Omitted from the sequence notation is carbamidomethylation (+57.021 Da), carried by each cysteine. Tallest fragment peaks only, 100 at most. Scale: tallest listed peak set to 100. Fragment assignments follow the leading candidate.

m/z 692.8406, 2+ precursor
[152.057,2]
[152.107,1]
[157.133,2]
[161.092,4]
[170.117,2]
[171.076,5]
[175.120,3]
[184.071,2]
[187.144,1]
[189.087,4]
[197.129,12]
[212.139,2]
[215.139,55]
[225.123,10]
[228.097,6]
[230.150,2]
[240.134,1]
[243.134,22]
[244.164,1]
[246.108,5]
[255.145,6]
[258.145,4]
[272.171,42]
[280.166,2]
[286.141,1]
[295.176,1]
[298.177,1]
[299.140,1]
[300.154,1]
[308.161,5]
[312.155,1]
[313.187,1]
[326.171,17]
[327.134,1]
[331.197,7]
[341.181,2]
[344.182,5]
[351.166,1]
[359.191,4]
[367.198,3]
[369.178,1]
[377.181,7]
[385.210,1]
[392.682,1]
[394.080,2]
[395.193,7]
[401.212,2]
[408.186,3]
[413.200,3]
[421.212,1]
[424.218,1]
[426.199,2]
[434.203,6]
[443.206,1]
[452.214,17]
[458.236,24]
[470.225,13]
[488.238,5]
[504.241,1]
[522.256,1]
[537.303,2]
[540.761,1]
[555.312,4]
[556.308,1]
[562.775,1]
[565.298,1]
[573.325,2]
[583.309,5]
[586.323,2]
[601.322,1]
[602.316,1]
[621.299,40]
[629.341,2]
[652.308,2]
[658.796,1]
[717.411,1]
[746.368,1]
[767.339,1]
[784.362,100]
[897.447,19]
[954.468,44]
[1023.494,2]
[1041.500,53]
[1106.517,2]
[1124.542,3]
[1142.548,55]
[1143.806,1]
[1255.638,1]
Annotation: 175.120 [y1 +R] | 272.171 [y2 +P] | 401.212 [y3 +E] | 458.236 [y4 +G] | 621.299 [y5 +Y] | 784.362 [y6 +Y] | 392.682 [y6(2+)] | 897.447 [y7 +I] | 954.468 [y8 +G] | 1041.500 [y9 +S] | 1142.548 [y10 +T] | 1255.638 [y11 +L] | 243.134 [b2 +EL] | 344.182 [b3 +T] | 488.238 [b5 +SG] | 601.322 [b6 +I] | 255.145 [y2-17] | 767.339 [y6-17] | 1023.494 [y9-18] | 1124.542 [y10-18] | 562.775 [y10-18(2+)] | 225.123 [b2-18] | 326.171 [b3-18] | 413.200 [b4-18] | 470.225 [b5-18] | 583.309 [b6-18] | 746.368 [b7-18] | 215.139 [a2] | 573.325 [a6] | 161.092 [int. TS-28] | 171.076 [int. TS-18] | 189.087 [int. TS] | 228.097 [int. TSG-18] | 240.134 [int. SGI-18] | 246.108 [int. TSG] | 258.145 [int. SGI] | 299.140 [int. YY-28] | 327.134 [int. YY] | 359.191 [int. LTSG]
Ranked matches:
  ELTSGIYYGEPR (99%)
PTMs: none | Calculated mass: 1383.6670 Da | Mass error: -0.3 ppm | Share of listed intensity explained: 82% | Backbone bonds with an ion: 11 of 11 | Protein: 3-isopropylmalate dehydrogenase (leuB, O66607) | Species: Aquifex aeolicus | Observed mass: 1383.667 Da | Residues the ladder does not order: none

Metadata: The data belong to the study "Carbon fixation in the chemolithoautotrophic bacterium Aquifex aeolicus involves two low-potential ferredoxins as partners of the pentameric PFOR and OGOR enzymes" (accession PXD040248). Derived from Aquifex aeolicus. Sample details: strain: VF5; material: cells; medium: SME mineral medium with thiosulfate under H2/CO2; time: late exponential phase; extract: total protein extract (5% SDS), S-Trap digestion. Peptides were generated by digestion with trypsin. Acquisition details: instrument Q Exactive, fragmentation HCD.